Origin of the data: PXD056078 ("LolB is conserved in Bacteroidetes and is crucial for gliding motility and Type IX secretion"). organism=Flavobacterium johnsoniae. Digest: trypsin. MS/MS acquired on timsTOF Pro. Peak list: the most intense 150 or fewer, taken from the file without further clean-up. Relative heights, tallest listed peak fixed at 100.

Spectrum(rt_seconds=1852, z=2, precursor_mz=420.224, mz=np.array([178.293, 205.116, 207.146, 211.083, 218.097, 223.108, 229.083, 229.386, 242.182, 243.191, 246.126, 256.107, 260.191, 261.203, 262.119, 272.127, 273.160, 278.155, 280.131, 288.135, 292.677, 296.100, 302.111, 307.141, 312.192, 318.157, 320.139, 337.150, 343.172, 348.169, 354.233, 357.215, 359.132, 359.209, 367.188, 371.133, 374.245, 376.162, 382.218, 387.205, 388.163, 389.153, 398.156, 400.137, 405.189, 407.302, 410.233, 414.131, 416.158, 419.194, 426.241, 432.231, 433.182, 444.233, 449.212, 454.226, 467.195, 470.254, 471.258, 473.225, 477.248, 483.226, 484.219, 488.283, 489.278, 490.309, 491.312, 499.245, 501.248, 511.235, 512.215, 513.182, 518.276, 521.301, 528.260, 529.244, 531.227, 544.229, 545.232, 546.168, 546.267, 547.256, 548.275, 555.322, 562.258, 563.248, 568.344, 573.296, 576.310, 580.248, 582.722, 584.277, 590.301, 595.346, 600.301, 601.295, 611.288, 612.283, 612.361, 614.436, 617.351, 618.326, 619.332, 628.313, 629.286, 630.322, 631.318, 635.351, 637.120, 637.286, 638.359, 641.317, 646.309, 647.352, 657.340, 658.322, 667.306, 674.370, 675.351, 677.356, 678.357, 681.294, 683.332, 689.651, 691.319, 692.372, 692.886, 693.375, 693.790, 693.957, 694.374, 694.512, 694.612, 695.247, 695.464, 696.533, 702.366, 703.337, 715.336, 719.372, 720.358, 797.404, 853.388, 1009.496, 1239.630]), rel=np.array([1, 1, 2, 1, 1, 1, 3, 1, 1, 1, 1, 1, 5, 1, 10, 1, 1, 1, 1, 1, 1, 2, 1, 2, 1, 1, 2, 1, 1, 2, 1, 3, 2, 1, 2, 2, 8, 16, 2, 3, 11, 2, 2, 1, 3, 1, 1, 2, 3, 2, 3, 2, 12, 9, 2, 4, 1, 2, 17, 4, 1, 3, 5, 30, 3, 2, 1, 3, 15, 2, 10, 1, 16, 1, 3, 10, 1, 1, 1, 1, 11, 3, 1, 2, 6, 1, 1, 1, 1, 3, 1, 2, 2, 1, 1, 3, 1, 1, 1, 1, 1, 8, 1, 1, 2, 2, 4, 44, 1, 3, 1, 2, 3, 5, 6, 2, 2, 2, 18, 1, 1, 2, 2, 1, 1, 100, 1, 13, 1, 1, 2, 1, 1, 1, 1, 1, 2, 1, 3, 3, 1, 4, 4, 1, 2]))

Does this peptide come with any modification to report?
No modification to report.

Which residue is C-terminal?
K, that is, lysine.

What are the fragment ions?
{"692.372": "y6", "635.351": "y5", "488.283": "y4", "675.351": "y6-NH3", "471.258": "y4-NH3", "376.162": "int FNN", "693.375": "y6 M+1", "433.182": "int GFNN", "262.119": "int FN", "618.326": "y5-NH3", "580.248": "b5", "357.215": "y3-NH3", "694.374": "y6 M+2", "619.332": "y5-NH3 M+1"}

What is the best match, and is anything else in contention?
FGFNNLK - 0.99